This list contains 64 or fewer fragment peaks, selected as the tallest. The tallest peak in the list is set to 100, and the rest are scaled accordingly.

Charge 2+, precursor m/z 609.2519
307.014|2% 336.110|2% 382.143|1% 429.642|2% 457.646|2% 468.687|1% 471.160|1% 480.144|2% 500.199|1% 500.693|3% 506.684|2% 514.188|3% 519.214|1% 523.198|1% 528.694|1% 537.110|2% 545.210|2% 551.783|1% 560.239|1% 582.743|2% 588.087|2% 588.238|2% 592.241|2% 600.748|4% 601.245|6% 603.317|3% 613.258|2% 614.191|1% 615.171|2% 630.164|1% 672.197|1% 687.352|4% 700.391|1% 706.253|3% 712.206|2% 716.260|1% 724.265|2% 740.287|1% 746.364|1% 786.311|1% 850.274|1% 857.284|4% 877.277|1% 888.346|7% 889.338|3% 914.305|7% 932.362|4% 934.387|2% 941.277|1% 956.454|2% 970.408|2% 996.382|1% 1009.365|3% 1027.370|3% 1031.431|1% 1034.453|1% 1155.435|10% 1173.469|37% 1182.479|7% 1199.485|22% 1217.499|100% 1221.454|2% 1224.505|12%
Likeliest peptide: GEVFEGGQTIK and an iron(III) ion in place of three protons (+52.911 Da), position not fixed by the fragments (toss-up, 40%)
Measured neutral mass: 1216.489 Da
Fragment matches: 1217.499 is p | 932.362 is y8 | 600.748 is p-NH3 2+ | 615.171 is b5 | 1031.431 is y9 | 941.277 is b9-NH3 | 672.197 is b6

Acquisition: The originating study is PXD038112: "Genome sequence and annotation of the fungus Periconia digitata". The sample is from Periconia digitata. Experimental condition: strain: Y3 (CNCM I-4278); material: mycelium. Digestion was done with trypsin. Measured on timsTOF Pro.